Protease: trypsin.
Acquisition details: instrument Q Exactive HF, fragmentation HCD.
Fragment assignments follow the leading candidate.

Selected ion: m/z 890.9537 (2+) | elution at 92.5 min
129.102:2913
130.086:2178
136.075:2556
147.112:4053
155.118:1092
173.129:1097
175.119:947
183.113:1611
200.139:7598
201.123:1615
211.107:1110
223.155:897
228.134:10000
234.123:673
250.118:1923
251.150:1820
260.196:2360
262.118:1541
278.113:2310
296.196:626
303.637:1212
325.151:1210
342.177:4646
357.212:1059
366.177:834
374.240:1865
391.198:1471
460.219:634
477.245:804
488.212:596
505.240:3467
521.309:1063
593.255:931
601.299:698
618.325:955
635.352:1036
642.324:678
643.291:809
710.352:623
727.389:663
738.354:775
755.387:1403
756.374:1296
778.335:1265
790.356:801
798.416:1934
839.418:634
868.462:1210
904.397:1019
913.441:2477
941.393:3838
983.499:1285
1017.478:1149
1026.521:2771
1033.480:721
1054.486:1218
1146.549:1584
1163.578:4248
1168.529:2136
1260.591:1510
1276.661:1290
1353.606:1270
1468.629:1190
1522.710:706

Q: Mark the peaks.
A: 147.112 [y1 +K], 260.196 [y2 +L], 374.240 [y3 +N], 521.309 [y4 +F], 635.352 [y5 +N], 798.416 [y6 +Y], 913.441 [y7 +D], 1026.521 [y8 +L], 1163.578 [y9 +H], 1276.661 [y10 +L], 228.134 [b2 +NL], 342.177 [b3 +N], 505.240 [b4 +Y], 618.325 [b5 +L], 755.387 [b6 +H], 868.462 [b7 +L], 983.499 [b8 +D], 1146.549 [b9 +Y], 1260.591 [b10 +N], 129.102 [y1-H2O], 130.086 [y1-NH3], 357.212 [y3-NH3], 211.107 [b2-NH3], 325.151 [b3-NH3], 488.212 [b4-NH3], 601.299 [b5-NH3], 738.354 [b6-NH3], 200.139 [a2], 477.245 [a4], 727.389 [a6], 223.155 [LH-CO internal], 234.123 [NF-CO internal], 250.118 [NY-CO internal], 251.150 [LH internal], 262.118 [NF internal], 278.113 [NY internal], 366.177 [HLD internal], 391.198 [LNY internal], 136.075 [imm(Y)]

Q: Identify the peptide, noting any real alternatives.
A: NLNYLHLDYNFNLK - near certain, 99%

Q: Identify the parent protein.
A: Pre-mRNA-splicing factor 8 homolog (prp-8, P34369, Caenorhabditis elegans), residues 504 to 517 (shared; other genes: 1).

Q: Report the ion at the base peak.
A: m/z 228.134 represents b2, namely the first 2 residues (NL), charge 1+.

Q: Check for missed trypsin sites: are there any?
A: Missed sites: 0.